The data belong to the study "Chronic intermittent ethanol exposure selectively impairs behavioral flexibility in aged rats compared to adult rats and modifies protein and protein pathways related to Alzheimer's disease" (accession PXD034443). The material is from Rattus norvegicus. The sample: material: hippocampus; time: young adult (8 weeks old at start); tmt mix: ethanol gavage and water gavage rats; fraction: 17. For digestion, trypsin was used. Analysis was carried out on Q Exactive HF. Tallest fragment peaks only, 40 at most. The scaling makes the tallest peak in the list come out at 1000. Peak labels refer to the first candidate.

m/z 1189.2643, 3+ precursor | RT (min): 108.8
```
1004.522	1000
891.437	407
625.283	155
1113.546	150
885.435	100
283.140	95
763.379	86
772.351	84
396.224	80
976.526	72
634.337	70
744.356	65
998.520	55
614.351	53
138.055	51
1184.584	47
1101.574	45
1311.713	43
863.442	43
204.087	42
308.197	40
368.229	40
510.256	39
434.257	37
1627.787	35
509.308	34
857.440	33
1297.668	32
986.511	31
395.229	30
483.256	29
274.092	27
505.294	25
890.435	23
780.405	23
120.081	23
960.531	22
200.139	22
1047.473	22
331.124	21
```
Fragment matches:
y6	614.351
b1 +(+304.21)-E	434.257
b2 +A	505.294
b3 +E	634.337
b4 +E	763.379
b5 +Q	891.437
b6 +L	1004.522
b7 +P	1101.574
b9 +PL	1311.713
b6-H2O	986.511
a5	863.442
a6	976.526
internal PAN	283.140
internal LPP	308.197
internal SQD	331.124
internal PPLS	395.229
internal PANI	396.224
internal PANIL	509.308
internal PPLSD	510.256
internal PPLSDD	625.283
immonium F	120.081
Sequence: (+304.21)-EAEEQLPPLSDDFLLDALSQDFSSPANILS [90%]
Molecular formula: C152[13C]7H246N34[15N]2O56 | Calculated mass: 3564.7684 Da | Precursor error: +0.7 ppm | Share of listed intensity explained: 73% | Backbone bonds with an ion: 9 of 29 | Protein match: Calpastatin (Cast, P27321) | Residues: 503-532 | Protein's organism: Rattus norvegicus | Neutral mass: 3564.771 Da | Termini: one end was not made by the enzyme